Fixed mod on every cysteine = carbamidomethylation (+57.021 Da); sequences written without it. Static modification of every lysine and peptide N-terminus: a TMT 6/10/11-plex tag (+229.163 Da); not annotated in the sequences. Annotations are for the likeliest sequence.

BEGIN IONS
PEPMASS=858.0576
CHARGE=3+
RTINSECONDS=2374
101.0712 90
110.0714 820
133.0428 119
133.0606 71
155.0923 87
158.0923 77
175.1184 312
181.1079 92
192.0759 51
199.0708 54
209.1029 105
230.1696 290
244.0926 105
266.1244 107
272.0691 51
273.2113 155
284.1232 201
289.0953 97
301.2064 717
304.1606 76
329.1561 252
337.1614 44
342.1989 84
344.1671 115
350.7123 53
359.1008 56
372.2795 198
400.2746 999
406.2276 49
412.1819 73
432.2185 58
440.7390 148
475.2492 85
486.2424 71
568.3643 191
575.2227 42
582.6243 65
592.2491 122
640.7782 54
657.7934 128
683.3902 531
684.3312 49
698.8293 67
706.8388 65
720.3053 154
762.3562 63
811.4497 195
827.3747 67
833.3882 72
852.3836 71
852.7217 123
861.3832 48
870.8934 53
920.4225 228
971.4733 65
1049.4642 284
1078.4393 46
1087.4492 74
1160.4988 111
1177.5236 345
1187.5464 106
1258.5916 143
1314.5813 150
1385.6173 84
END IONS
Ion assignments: imm Q 101.0712 | imm H 110.0714 | imm C(cam) 133.0428 | y1-NH3 158.0923 | y1 175.1184 | internal AH-CO 181.1079 | internal AH 209.1029 | tag ion 230.1696 | internal DQ 244.0926 | internal HQ 266.1244 | a1 273.2113 | internal PAD 284.1232 | internal QC 289.0953 | b1 301.2064 | y2 304.1606 | internal AHQ 337.1614 | a2 372.2795 | b2 400.2746 | internal PADQ 412.1819 | y3 432.2185 | b4 568.3643 | y4-NH3 575.2227 | y4 592.2491 | y10^2 657.7934 | b5 683.3902 | y5 720.3053 | b12^2 762.3562 | b6 811.4497 | y6 833.3882 | parent-NH3^3 852.3836 | parent-NH3^3 M+1 852.7217 | b14-H2O^2 861.3832 | y7 920.4225 | b7 971.4733 | y8 1049.4642 | y18-NH3^2 1078.4393 | y9-NH3 1160.4988 | y9 1177.5236 | b9 1187.5464 | b10 1258.5916 | y10 1314.5813 | y11 1385.6173
Leading candidate: AVPADQCSEAHQESIQCQER - high
Modifications: only the fixed ones
Monoisotopic mass: 2571.1645 Da
Mass error: -5.3 ppm
Backbone bonds with an ion: 17 of 19
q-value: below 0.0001
Species: Mus musculus
Order not shown by the fragments: P3-A4, S8-E9

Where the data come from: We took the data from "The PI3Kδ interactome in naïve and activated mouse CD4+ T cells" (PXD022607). The sample derives from Mus musculus. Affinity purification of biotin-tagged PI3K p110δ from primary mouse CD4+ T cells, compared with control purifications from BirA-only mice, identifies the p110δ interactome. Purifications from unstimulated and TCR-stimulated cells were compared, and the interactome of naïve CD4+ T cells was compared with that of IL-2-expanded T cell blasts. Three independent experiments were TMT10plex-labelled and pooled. The sample: material: CD4+ T cell blasts; extract: streptavidin affinity purification; mixed: p110δ-AviTag vs control pull-down, unstimulated vs TCR-stimulated. Peptides were generated by digestion with trypsin. Recorded with HCD fragmentation (instrument: Q Exactive Plus).